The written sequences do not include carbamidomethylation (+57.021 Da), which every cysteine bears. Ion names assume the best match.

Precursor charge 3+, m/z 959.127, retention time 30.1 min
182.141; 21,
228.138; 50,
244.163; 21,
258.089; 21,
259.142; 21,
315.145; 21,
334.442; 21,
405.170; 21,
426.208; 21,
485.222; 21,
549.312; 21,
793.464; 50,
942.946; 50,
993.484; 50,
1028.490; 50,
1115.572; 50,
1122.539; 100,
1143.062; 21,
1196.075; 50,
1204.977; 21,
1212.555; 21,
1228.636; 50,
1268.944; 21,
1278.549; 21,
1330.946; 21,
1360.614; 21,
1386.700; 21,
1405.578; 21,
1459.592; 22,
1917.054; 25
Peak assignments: 793.464 (y7), 1228.636 (y11), 1028.490 (y19^2+), 1122.539 (y21^2+), 1196.075 (y22^2+), 228.138 (b2), 1212.555 (b11), 259.142 (y2-NH3)
Sequences that fit:
* NLEQFSTATGYSSNFNPHSGLSFLTR, fairly high, 90%
Matched intensity: 41%
Bonds covered: 7 of 25
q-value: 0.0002
Observed mass: 2874.359 Da

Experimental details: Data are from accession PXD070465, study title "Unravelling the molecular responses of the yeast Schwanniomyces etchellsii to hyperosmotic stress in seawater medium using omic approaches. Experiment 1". Conditions of this sample: organism: Schwanniomyces etchellsii; strain: CECT 11406; material: yeast cells. Proteins were subjected to digestion with trypsin. Instrument for these spectra: TripleTOF 6600+.